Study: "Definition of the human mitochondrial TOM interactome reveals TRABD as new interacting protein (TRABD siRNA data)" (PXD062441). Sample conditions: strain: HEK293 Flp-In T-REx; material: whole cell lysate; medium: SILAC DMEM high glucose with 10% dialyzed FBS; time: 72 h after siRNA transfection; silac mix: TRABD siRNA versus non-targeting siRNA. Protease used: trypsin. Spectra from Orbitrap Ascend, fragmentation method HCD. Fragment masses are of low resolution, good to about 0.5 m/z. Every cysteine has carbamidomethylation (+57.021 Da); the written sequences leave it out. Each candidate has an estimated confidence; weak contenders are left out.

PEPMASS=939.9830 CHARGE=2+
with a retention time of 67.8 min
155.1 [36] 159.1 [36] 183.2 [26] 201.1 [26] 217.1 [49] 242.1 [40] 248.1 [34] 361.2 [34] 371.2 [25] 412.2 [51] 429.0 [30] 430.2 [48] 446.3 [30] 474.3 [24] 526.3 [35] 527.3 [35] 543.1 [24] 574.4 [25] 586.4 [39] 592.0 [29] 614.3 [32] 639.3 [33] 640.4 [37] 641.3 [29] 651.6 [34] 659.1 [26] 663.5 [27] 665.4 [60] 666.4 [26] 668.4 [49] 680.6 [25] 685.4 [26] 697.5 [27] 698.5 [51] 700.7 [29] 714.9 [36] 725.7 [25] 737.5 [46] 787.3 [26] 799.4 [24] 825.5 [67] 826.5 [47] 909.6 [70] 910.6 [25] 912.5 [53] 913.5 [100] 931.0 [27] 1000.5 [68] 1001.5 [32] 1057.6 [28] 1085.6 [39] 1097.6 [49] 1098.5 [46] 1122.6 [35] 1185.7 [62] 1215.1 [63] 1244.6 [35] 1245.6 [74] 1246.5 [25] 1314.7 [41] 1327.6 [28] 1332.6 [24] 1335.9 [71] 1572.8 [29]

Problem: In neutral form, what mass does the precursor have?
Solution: The value is 1877.951 Da, the product of (m/z − 1.00728) and 2.

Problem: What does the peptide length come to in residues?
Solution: 15 residues.

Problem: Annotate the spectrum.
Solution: y1 +K(+8) = 155.1; y4 +NWM = 586.4; y7 +PLL = 909.6; y9 +FE = 1185.7; y10 +E = 1314.7; b2 +EA = 201.1; b2-H2O = 183.2; prec-H2O++ = 931.0; imm. W = 159.1; y7 isotope = 910.6

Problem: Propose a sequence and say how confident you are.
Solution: EAVEK(+8)EFEPLLNWMK(+8), very strong

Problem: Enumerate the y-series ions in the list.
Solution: y1, y4, y7, y9 and y10.